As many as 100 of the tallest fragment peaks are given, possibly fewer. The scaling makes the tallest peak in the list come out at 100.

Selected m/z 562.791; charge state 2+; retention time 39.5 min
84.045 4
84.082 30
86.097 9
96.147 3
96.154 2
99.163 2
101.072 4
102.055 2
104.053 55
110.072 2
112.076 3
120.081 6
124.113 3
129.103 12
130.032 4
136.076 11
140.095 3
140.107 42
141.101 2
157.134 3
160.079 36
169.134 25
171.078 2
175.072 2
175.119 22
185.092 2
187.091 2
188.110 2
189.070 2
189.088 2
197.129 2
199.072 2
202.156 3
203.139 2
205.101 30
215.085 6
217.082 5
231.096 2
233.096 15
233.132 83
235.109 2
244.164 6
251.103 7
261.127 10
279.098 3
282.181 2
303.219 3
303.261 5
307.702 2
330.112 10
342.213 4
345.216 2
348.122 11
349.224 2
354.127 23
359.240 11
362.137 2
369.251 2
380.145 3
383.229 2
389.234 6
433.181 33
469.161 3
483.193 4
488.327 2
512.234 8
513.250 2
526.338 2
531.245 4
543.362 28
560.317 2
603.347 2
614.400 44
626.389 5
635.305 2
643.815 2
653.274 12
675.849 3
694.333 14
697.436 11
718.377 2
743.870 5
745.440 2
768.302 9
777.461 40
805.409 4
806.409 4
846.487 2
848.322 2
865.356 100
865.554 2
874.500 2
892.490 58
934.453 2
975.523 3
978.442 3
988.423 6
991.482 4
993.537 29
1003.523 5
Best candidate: MTDYAK(prop)K(prop)R, probability 0.90
Modified residues: propionylation on K6 and propionylation on K7 | Formula: C49H81N13O15S | Calculated mass: 1123.5696 Da | Cleavages seen: 7 of 7 | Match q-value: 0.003 | Organism: Homo sapiens | Measured neutral mass: 1123.567 Da
Peaks accounted for:
104.053 Imm-M
136.076 Imm-Y
175.119 y1+
205.101 a2+
215.085 b2-H2O+
233.096 b2+
307.702 y4++
330.112 b3-H2O+
342.213 y2-NH3+
348.122 b3+
359.240 y2+
362.137 int. TDY-H2O
380.145 int. TDY
389.234 y5++
526.338 y3-NH3+
543.362 y3+
603.347 int. YAK(prop)K(prop)
614.400 y4+
777.461 y5+
892.490 y6+
975.523 y7-H2O+
993.537 y7+

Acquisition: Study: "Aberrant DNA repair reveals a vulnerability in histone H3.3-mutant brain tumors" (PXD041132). The sample material stems from Homo sapiens. Sample details: strain: U2OS; material: cells (histone gel bands from total extract). Proteolysis was carried out with trypsin. Instrument used: Q Exactive HF. Fragmentation used: HCD.